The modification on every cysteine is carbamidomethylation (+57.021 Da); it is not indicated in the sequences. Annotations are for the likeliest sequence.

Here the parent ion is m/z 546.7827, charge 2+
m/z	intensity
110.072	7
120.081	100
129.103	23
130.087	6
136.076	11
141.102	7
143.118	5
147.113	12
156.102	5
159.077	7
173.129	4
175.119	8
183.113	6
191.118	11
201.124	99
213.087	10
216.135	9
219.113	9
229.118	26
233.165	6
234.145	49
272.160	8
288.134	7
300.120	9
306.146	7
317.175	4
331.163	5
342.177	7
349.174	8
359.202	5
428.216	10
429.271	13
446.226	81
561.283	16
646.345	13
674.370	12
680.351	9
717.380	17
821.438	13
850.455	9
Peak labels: 147.113 y1 | 234.145 y2 | 349.174 y3 | 446.226 y4 | 646.345 y6 | 717.380 y7 | 229.118 b2 | 129.103 y1-H2O | 130.087 y1-NH3 | 216.135 y2-H2O | 331.163 y3-H2O | 428.216 y4-H2O | 201.124 a2 | 191.118 internal FA-CO | 213.087 internal PD | 219.113 internal FA | 288.134 internal FAS-H2O | 300.120 internal PDS | 306.146 internal FAS | 120.081 imm(F)
Top hit: DLFASLPDSK
Confidence: 99%
Formula: C49H77N11O17; Theoretical neutral mass: 1091.5499 Da; Cleavages seen: 7 of 9; Protein: UvrABC system protein A (uvrA, A0A0B7GW84); Location: 726-735; Measured neutral mass: 1091.551 Da
Probable co-eluting peptide: TGLFIAMPSR, charge 2, m/z 546.80; its peaks: 159.077 b2 | 175.119 y1 | 272.160 b3 | 359.202 y3 | 561.283 y5 | 674.370 y6 | 821.438 y7

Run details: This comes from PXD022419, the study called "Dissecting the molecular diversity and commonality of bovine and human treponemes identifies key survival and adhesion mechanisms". Conditions of this sample: material: cell pellet. Peptides were generated by digestion with trypsin. Measured on Q Exactive.